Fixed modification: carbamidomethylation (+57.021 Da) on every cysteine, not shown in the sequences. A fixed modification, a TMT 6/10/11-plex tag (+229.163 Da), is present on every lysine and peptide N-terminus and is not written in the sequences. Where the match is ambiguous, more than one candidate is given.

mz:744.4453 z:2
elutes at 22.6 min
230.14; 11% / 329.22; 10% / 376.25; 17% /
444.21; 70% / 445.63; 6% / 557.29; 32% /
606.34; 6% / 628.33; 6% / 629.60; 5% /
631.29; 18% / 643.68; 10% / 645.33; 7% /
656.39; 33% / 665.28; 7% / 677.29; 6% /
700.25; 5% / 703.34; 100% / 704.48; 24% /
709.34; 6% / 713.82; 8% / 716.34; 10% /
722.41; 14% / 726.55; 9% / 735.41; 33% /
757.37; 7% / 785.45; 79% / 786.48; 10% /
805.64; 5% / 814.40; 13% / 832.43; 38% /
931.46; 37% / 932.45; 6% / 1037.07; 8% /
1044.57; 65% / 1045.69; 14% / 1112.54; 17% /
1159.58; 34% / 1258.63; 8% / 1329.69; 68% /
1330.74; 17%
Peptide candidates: {"VDIVEPTEK": "near certain, 99%"}
Modifications: only the fixed ones; Calculated monoisotopic mass: 1486.8649 Da; Precursor error: +7.5 ppm; Explained intensity: 74%; Cleavages seen: 7 of 8; Protein: Small ribosomal subunit protein uS10 (rpsJ, P0A7R7); Species: Escherichia coli; Measured neutral mass: 1486.876 Da; Order not shown by the fragments: T7-E8
Peak identities:
376.25 y1
606.34 y3
703.34 y4
832.43 y5
931.46 y6
1044.57 y7
1159.58 y8
329.22 b1
444.21 b2
557.29 b3
656.39 b4
785.45 b5
1112.54 b8
814.40 y5-H2O
628.33 a4
757.37 a5
735.41 p-H2O²⁺
704.48 y4 isotope
786.48 b5 isotope
932.45 y6 isotope
1045.69 y7 isotope

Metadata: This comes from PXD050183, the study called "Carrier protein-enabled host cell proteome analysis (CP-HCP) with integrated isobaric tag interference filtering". Sample origin: Escherichia coli. Sample conditions: strain: DH5-alpha; material: cell lysate digest; medium: LB broth. Proteins were proteolysed with trypsin. The fragmentation method was CID, and the measurements were made on Orbitrap Fusion. The fragment scans are low resolution (about ±0.5 m/z).